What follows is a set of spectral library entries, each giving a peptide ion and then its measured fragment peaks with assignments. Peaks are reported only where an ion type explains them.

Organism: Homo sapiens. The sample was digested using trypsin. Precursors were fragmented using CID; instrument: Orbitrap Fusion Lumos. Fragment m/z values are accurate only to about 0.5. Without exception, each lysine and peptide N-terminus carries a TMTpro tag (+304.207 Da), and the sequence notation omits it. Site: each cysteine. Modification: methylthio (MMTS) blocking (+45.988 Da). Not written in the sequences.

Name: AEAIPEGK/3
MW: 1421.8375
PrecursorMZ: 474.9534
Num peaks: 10
345.40 3 b4(2+)
367.86 100 y4(2+)
451.31 2 y1
458.36 3 b6(2+)
469.26 3 precursor-18(3+)
508.39 3 y2
576.32 2 b3
689.36 34 b4
690.35 20 b4 13C
734.48 2 y4
Confidence: secure

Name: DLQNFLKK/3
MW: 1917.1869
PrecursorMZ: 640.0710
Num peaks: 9
420.25 55 b1
442.31 27 y2(2+)
451.32 100 y1
452.33 27 y1 13C
572.56 26 y4(2+)
629.59 25 y5(2+)
634.52 91 precursor-18(3+)
734.80 82 b7(2+)
750.21 64 y7(2+)
Confidence: secure